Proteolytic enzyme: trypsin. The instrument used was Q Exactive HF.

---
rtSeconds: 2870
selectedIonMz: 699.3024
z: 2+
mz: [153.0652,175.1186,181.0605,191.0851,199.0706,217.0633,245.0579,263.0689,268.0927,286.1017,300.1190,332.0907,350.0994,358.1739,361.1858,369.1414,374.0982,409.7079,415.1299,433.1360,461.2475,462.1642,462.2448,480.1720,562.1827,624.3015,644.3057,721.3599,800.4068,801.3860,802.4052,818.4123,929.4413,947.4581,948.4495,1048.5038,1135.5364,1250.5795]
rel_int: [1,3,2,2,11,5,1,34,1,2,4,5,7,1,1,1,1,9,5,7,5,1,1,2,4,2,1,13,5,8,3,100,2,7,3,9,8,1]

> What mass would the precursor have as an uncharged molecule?
1396.590 Da, obtained as 2 × (m/z − 1.00728).

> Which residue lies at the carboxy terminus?
Arginine, R.

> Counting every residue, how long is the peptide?
A total of 12 residues.

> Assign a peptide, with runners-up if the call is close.
#1 M(+15.99)DSTEPPYSQAR: secure

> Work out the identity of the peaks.
175.12 (y1) | 461.25 (y4) | 624.30 (y5) | 721.36 (y6) | 361.19 (y6++) | 818.41 (y7) | 409.71 (y7++) | 947.46 (y8) | 1048.50 (y9) | 1135.54 (y10) | 263.07 (b2) | 350.10 (b3) | 800.41 (y7-H2O) | 801.39 (y7-NH3) | 929.44 (y8-H2O) | 199.07 (b2-CH4SO) | 245.06 (b2-H2O) | 286.10 (b3-CH4SO) | 332.09 (b3-H2O) | 433.14 (b4-H2O) | 562.18 (b5-H2O) | 358.17 (internal-PPY) | 644.31 (internal-PPYSQA)